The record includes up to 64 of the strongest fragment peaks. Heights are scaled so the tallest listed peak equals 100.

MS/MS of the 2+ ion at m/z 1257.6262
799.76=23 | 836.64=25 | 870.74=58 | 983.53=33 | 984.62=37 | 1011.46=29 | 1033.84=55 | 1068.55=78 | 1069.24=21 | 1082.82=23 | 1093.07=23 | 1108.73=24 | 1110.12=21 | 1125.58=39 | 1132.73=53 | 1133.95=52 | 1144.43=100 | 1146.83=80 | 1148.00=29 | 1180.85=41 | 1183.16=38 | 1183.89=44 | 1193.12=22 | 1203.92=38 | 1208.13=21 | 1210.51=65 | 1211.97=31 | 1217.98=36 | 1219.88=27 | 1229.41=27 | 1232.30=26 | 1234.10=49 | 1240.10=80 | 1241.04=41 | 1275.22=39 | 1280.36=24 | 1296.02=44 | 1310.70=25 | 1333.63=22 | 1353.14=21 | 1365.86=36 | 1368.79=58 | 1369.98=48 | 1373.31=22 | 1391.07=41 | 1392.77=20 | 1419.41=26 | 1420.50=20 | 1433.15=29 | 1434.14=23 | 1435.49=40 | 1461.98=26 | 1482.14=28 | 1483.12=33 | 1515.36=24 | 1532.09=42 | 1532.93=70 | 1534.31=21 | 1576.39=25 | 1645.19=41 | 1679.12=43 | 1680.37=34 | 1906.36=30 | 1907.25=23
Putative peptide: FLALDPAAAYITGQVFNIDGGMVM (0.90)
Chemical formula: C115H176N26O33S2
Calculated mass: 2513.2335 Da
Intensity explained: 30%
Observed mass: 2513.238 Da
Order taken from the database: F1-A8, T12-Q14, N17-I18, D19-M24
Peak assignments: {"799.76": "b8", "836.64": "y8", "870.74": "b9", "983.53": "y9", "1033.84": "b10", "1082.82": "y10", "1146.83": "b11", "1148.00": "b11 isotope", "1219.88": "a12", "1368.79": "y13", "1369.98": "y13 isotope", "1433.15": "b14", "1434.14": "b14 isotope", "1482.14": "y14", "1532.09": "b15", "1645.19": "y15", "1679.12": "b16", "1906.36": "b18", "1907.25": "b18 isotope"}

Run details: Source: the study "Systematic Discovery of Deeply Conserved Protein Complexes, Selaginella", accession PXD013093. The biological source of the sample is Selaginella moellendorffii. Recorded for this sample: run type: fraction series; material: green tissue; extract: native protein extract, size exclusion chromatography; fraction: SEC fraction 23. The proteins underwent trypsin digestion. The experiment used Orbitrap Fusion Lumos as its mass spectrometer. MS2 resolution: low (0.5 m/z tolerance).